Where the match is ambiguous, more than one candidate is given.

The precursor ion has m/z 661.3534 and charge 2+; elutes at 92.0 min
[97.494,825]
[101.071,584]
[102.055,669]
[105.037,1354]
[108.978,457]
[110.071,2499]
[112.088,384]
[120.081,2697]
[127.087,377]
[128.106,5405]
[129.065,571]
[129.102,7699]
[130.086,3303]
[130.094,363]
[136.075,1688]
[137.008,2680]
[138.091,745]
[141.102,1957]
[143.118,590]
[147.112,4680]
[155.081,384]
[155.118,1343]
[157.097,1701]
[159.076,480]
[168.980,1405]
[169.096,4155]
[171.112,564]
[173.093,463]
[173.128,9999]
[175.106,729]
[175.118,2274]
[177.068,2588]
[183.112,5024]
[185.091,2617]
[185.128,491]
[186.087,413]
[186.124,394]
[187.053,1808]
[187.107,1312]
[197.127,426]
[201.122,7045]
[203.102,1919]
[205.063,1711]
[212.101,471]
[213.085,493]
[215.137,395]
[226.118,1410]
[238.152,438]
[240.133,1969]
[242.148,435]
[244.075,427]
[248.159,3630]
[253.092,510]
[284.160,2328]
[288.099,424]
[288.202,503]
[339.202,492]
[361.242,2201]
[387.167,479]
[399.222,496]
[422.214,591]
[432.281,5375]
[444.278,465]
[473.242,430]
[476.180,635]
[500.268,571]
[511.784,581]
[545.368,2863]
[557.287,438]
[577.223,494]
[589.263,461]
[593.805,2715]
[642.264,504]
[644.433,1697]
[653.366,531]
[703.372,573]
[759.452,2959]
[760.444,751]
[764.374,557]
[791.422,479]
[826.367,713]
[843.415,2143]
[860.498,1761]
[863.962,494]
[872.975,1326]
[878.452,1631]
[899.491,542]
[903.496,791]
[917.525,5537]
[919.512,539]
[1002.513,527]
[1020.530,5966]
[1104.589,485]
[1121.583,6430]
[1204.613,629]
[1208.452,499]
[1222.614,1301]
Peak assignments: y1 (147.112), y2 (248.159), y3 (361.242), y4 (432.281), y5 (545.368), y6 (644.433), y7 (759.452), y8 (860.498), y9 (917.525), y10 (1020.530), y11 (1121.583), y12 (1222.614), b2 (201.122), y1-18 (129.102), y1-17 (130.086), y10-18 (1002.513), y12-18 (1204.613), b2-18 (183.112), b3-18 (284.160), b4-18 (387.167), a2 (173.128), int GT (159.076), int TT-28 (175.106), int TC-28 (177.068), int TT-18 (185.091), int IA (185.128), int TC-18 (187.053), int LT-18 (197.127), int TT (203.102), int TC (205.063), int LT (215.137), int DVIA (399.222)
Peptide: VTTCGTDVIALTK
Confidence: 0.99
Chemical formula: C56H100N14O20S
Theoretical neutral mass: 1320.6959 Da
Error: -2.8 ppm
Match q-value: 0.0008
From protein: BLOC-1-related complex subunit 7 (BORCS7, G7N115)
Organism: Macaca mulatta
Order not shown by the fragments: none

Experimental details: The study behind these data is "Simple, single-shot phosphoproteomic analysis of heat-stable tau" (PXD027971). Species listed for the study: Macaca mulatta and Rattus norvegicus. Sample details: material: dorsolateral prefrontal cortex; time: 15.5 years of age; age group: young; extract: heat-stable fraction, total lysate (unenriched). Digestion protease: trypsin. Data were collected on Q Exactive.